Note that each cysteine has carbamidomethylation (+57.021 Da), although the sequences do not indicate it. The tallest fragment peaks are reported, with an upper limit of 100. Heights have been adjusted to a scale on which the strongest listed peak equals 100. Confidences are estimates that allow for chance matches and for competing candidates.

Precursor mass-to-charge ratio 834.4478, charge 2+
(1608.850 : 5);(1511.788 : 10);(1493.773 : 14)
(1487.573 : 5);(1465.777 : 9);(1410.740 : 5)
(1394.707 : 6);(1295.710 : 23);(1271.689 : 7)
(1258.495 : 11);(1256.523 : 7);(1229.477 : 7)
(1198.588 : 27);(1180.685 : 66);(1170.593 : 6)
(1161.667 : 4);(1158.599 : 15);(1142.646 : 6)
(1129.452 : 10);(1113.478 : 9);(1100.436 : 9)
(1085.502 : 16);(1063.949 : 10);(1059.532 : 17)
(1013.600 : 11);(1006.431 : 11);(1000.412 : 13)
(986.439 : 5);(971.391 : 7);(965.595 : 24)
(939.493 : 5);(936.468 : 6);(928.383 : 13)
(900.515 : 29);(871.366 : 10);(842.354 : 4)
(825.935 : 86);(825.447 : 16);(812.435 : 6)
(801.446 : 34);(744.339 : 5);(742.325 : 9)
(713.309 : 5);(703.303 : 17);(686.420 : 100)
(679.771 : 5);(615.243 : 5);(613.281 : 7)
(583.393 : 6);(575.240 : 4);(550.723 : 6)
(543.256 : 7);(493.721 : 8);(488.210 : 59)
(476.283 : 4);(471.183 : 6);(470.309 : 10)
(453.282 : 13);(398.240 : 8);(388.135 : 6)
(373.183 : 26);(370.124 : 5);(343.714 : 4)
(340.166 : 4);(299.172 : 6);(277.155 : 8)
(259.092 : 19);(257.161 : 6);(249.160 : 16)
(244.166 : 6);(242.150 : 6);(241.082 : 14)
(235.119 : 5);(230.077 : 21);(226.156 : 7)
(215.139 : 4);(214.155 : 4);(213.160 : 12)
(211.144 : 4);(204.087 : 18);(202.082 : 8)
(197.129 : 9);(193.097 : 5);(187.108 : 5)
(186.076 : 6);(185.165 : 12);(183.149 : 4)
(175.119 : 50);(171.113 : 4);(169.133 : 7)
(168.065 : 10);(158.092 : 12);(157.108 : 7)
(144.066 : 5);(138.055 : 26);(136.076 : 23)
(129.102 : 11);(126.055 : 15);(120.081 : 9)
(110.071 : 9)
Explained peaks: 157.108 y1-H2O; 158.092 y1-NH3; 175.119 y1; 257.161 y2-NH3; 373.183 b3; 453.282 y4-NH3; 470.309 y4; 471.183 b4-NH3; 488.210 b4; 493.721 b8²⁺; 543.256 b9²⁺; 575.240 b5; 583.393 y5; 703.303 b6; 825.447 precursor-H2O²⁺; 825.935 precursor-NH3²⁺; 965.595 y8; 986.439 b8; 1085.502 b9; 1170.593 a10; 1180.685 y10; 1198.588 b10; 1295.710 y11; 1394.707 b12; 1410.740 y12; 1465.777 a13; 1493.773 b13; 1511.788 y13
Sequences that fit:
1. RTDDSQPWVLPVVR, almost certain
Molecular formula: C74H118N22O22; Intensity explained: 42%; Source protein: Aspartate aminotransferase, cytoplasmic (GOT1, P33097); Residues: 42-55; Neutral mass: 1666.881 Da; Order not fixed by the main ion series: P7-W8, P11-V12

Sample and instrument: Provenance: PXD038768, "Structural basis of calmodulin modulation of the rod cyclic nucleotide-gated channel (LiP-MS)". Sampled organism(s): Bos taurus. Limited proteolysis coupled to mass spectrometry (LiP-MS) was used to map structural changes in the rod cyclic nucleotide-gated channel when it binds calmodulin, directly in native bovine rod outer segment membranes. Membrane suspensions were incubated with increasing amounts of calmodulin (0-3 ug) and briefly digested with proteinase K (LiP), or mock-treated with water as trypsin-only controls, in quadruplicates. Recorded for this sample: material: rod outer segment membranes. The proteins underwent trypsin digestion. MS instrument: Orbitrap Exploris 480 | fragmentation: HCD.